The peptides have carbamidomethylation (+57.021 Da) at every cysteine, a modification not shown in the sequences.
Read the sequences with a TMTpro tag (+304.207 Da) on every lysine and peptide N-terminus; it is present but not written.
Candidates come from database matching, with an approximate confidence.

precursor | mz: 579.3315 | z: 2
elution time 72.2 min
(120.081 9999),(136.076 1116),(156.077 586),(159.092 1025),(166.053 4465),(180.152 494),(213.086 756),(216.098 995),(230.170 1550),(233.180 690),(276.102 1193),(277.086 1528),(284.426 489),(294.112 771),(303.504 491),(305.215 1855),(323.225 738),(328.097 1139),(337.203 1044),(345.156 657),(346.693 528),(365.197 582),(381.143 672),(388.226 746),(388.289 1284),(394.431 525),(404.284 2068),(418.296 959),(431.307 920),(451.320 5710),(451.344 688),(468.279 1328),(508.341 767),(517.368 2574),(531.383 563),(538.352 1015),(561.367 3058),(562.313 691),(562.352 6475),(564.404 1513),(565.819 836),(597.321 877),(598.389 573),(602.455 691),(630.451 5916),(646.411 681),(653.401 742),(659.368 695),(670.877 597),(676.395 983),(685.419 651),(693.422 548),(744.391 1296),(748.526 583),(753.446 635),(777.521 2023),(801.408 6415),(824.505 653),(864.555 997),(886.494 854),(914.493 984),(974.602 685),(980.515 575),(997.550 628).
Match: VLIFSQM[Oxidation] (weak); else VLLFSQM[Oxidation] (weak)
Measured neutral mass: 1156.648 Da
Annotated peaks for the first candidate:
m/z 120.081: Imm-F
m/z 166.053: y1+
m/z 276.102: y2-H2O+
m/z 277.086: y2-NH3+
m/z 294.112: y2+
m/z 305.215: intact tag
m/z 381.143: y3+
m/z 404.284: b1+
m/z 517.368: b2+
m/z 602.455: a3+
m/z 630.451: b3+
m/z 777.521: b4+
m/z 864.555: b5+
m/z 974.602: b6-H2O+

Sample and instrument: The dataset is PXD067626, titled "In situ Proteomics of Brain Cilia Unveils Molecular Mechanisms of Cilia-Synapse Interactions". Sample organism: Mus musculus. The sample: extract: streptavidin-enriched biotinylated proteins; fraction: fraction 11. Cleavage enzyme: trypsin. Fragmentation: HCD.